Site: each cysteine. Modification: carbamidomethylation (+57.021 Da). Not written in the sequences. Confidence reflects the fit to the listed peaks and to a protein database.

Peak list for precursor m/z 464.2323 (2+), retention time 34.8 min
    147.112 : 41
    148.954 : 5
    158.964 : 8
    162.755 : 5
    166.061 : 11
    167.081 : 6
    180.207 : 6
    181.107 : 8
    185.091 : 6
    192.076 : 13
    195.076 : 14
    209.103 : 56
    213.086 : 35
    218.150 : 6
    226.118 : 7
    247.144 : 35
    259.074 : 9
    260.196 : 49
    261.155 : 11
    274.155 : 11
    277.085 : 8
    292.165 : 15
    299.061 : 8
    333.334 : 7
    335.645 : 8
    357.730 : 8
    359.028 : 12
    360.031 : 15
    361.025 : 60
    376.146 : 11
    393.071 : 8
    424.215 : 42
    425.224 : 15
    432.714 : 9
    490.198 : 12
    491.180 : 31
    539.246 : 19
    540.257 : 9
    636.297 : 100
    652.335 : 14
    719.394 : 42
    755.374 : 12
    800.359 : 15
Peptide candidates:
1. KYPDYNK [95%]
Modified residues: none; Theoretical neutral mass: 926.4498 Da; Mass error: +0.3 ppm; Share of listed intensity explained: 29%; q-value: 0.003; Source protein: Membrane protein insertase YidC (yidC, Q6MGL3); Order not shown by the fragments: K1-Y2
Assigned peaks: y1 = 147.112 | y2 = 261.155 | b2-H2O = 274.155 | b2 = 292.165 | y3 = 424.215 | y4 = 539.246 | y5 = 636.297

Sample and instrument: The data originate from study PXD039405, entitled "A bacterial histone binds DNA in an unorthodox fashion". Whole cell extracts or sucrose-gradient fractions digested with LysC/trypsin (iST PreOmics kit); nano-LC C18 with DMSO/formic acid gradients; data-dependent positive mode on Q Exactive (HCD) or LTQ Orbitrap Velos (CID); MaxQuant label-free quantification. Sample details: organism: Bdellovibrio bacteriovorus; material: cells; extract: whole cell extract; method: Q Exactive, HCD, 120 min gradient. Proteolysis was carried out with trypsin. The spectra were recorded with HCD fragmentation.